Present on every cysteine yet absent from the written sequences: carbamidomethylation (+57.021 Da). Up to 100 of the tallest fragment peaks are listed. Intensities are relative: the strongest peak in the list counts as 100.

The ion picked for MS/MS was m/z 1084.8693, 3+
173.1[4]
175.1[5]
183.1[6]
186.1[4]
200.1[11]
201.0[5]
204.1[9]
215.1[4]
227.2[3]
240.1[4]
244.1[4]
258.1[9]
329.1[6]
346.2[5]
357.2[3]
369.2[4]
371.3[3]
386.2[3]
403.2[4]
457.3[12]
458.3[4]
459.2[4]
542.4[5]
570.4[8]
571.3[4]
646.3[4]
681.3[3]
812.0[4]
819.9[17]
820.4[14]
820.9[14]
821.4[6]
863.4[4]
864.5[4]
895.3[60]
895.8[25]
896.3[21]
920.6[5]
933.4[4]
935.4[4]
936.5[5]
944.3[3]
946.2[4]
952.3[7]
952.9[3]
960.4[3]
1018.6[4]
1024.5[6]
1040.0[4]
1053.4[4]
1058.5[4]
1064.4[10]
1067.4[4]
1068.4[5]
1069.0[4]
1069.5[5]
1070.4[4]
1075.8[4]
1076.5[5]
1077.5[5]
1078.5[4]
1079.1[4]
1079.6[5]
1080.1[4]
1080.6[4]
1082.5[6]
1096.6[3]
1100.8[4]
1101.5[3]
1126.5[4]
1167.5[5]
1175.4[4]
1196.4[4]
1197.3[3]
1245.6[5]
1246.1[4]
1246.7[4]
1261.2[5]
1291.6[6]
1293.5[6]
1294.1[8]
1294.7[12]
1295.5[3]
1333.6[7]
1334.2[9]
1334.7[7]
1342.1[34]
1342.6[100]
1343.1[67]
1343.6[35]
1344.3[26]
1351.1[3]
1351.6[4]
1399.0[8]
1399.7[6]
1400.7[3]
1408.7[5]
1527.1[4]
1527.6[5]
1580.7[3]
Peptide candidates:
  AQEQIPPGVYHISLVLTDSQNNRCEMPR (near certain)
Monoisotopic mass: 3251.5816 Da; Error: +1.4 ppm; Species: Homo sapiens; Observed mass: 3251.586 Da
Fragment assignments: 175.1 = y1, 200.1 = b2, 329.1 = b3, 403.2 = y3, 457.3 = b4, 458.3 = b4 isotope, 570.4 = b5, 571.3 = b5 isotope, 895.3 = y23^3+, 920.6 = b9, 1058.5 = y8-H2O, 1076.5 = y8, 1291.6 = y10, 1294.1 = y22^2+, 1342.6 = y23^2+, 1399.0 = y24^2+

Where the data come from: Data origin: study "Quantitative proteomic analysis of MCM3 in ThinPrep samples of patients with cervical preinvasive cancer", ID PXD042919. Species: Homo sapiens. The sample: material: cervical cytology cells (ThinPrep liquid-based sample); method: Orbitrap Fusion, DDA. Peptides were produced with trypsin as the protease. The fragment scans are low resolution (about ±0.5 m/z).